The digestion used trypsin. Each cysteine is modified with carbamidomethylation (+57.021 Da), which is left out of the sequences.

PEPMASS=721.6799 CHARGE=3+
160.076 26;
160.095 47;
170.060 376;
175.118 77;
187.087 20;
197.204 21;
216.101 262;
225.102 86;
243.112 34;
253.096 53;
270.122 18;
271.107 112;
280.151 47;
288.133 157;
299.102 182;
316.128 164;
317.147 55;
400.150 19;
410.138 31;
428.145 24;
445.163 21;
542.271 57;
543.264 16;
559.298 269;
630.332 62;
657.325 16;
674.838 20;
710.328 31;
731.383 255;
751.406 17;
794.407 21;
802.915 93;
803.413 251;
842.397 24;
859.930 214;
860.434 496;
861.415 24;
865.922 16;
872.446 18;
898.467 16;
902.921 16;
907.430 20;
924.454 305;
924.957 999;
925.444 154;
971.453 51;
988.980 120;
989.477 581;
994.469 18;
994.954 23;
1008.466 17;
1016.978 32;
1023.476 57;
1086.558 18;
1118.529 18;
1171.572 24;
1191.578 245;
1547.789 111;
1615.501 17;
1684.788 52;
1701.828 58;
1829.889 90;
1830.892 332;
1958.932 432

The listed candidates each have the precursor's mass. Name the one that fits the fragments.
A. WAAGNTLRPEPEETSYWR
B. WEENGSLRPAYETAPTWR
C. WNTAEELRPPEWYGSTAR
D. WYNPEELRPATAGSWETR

The answer is B. Matched b and y ion counts: 3 for A, 16 for B, 3 for C and 4 for D.

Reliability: 0.99
Fragment assignments: y1 = 175.118, y4 = 559.298, y4²⁺ = 280.151, y5 = 630.332, y6 = 731.383, y7 = 860.434, y8 = 1023.476, y10 = 1191.578, y13 = 1547.789, y14²⁺ = 802.915, y15²⁺ = 859.930, y16²⁺ = 924.454, y17²⁺ = 988.980, b2 = 316.128, b3 = 445.163, b17²⁺ = 994.954, y4-NH3 = 542.271, y14-NH3²⁺ = 794.407, y15-NH3 = 1701.828, y16-H2O = 1829.889, y16-NH3 = 1830.892, y17-H2O = 1958.932, b15-H2O²⁺ = 842.397, a2 = 288.133